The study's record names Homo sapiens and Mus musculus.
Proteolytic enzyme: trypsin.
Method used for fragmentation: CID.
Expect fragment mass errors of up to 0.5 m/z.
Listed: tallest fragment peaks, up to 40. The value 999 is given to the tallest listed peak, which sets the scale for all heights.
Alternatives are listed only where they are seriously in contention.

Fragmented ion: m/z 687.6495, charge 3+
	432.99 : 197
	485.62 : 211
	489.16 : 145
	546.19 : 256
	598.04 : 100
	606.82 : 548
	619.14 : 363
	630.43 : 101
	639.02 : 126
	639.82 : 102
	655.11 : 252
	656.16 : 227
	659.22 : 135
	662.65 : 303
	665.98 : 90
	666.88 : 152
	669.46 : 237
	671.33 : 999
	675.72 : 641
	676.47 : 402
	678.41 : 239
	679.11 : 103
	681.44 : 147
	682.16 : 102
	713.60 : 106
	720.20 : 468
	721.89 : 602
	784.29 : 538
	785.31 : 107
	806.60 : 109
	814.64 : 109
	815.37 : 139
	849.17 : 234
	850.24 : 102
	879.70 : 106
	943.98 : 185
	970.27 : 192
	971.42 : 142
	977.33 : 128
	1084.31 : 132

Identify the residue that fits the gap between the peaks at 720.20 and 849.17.
gap=128.97; residue=glutamate (E); residue mass=129.04

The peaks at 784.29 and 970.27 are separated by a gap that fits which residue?
The residue mass of tryptophan (W) is 186.08, which matches the gap of 185.98.

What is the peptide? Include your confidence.
(tmt)-VDPDQWNQETGEEER
Confidence: confident

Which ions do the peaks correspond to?
432.99 is y3 | 619.14 is y5 | 720.20 is y6 | 849.17 is y7 | 977.33 is y8 | 489.16 is y8^2+ | 546.19 is y9^2+ | 639.02 is y10^2+ | 784.29 is b5 | 970.27 is b6 | 1084.31 is b7 | 606.82 is b8^2+ | 671.33 is b9^2+ | 721.89 is b10^2+ | 814.64 is b12^2+ | 879.70 is b13^2+ | 943.98 is b14^2+ | 681.44 is precursor-H2O^3+ | 785.31 is b5 isotope | 850.24 is y7 isotope | 971.42 is b6 isotope

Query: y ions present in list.
y3, y5, y6, y7, y8, y9 and y10.

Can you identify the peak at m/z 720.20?
The ion y6 accounts for m/z 720.20: the last 6 residues (TGEEER), charge 1+.